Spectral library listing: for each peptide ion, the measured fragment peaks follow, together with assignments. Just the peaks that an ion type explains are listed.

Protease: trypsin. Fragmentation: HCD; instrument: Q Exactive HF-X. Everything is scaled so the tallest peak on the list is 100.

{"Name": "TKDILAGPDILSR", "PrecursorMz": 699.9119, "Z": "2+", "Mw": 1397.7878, "mz": [230.153, 345.181, 458.269, 488.325, 571.354, 642.388, 757.429, 828.468, 941.553, 1054.639, 1169.664], "RelativeIntensity": [37, 37, 28, 15, 19, 17, 77, 100, 64, 18, 58], "ion": ["b2", "b3", "b4", "y4", "b5", "b6", "y7", "y8", "y9", "y10", "y11"]}
Confidence: 99%